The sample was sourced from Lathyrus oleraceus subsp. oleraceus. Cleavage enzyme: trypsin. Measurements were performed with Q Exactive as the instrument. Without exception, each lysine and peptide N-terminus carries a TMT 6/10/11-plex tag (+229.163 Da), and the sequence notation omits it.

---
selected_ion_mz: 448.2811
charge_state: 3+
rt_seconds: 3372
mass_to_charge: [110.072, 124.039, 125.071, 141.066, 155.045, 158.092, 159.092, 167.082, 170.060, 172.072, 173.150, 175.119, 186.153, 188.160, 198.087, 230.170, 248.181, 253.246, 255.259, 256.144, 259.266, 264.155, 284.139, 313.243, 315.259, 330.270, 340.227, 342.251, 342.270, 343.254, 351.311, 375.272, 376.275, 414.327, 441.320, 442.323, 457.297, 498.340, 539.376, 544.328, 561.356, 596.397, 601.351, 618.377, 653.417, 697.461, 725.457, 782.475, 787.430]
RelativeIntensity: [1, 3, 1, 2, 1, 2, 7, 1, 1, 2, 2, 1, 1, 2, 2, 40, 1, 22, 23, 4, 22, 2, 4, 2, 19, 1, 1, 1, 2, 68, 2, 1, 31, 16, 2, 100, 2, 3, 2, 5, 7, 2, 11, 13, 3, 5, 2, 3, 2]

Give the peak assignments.
* 376.275 = y1
* 561.356 = y3
* 618.377 = y4
* 343.254 = b1
* 442.323 = b2
* 539.376 = b3
* 725.457 = b4
* 782.475 = b5
* 544.328 = y3-NH3
* 601.351 = y4-NH3
* 787.430 = y5-NH3
* 315.259 = a1
* 414.327 = a2
* 697.461 = a4
* 172.072 = GN internal
* 256.144 = PW-CO internal
* 284.139 = PW internal
* 159.092 = W immonium
* 230.170 = tag ion

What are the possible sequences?
LVPWGNAK (confidence 99%)

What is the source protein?
Gamma-interferon-inducible lysosomal thiol reductase (KIW84_054389, A0A9D4WSX6, Pisum sativum), residues 68 to 75; number of other genes with the same peptide: 1.

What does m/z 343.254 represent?
Identity of m/z 343.254: b1 - the first residue (L), charge 1+.

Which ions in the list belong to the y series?
y1, y3 and y4.